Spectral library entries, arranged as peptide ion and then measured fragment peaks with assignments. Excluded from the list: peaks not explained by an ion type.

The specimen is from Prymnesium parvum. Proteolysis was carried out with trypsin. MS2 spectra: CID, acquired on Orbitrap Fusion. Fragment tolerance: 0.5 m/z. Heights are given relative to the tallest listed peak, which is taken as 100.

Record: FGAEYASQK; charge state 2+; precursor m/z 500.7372
177.1	19	a2+
205.1	70	b2+
258.1	12	b3-H2O+ or y2-NH3+
276.1	43	b3+
362.2	45	y3+
377.2	9	a4+
387.1	10	b4-H2O+
398.9	7	y7++
405.1	48	b4+
406.2	7	b4+ M+1
415.3	8	y4-H2O+
433.3	46	y4+
434.3	8	y4+ M+1
491.8	73	precursor-H2O++
568.2	12	b5+
596.3	100	y5+
597.3	34	y5+ M+1
639.2	17	b6+
725.4	65	y6+
726.4	28	b7+
796.4	70	y7+
853.4	41	y8+
854.4	33	b8+
855.3	7	b8+ M+1
P(correct): 99%

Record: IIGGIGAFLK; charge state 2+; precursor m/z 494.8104
199.2	27	a2+
227.2	28	b2+
407.3	1	y3+
426.4	2	a5+
454.3	6	b5+
478.3	1	y4+
485.8	4	precursor-H2O++
535.4	9	y5+
648.5	2	y6+
762.5	100	y8+
875.6	2	y9+
P(correct): 99%

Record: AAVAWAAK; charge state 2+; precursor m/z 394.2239
115.1	7	a2+
130.1	3	y1-NH3+
143.1	35	b2+
147.1	4	y1+
218.2	4	y2+
242.1	22	b3+
285.2	3	a4+
289.1	6	y3+
313.1	12	b4+
323.2	26	y6++
385.2	26	precursor-H2O++
475.2	17	y4+
499.2	4	b5+
546.3	53	y5+
570.3	3	b6+
613.3	3	a7+
641.4	4	b7+
645.4	100	y6+
716.4	4	y7+
P(correct): 99%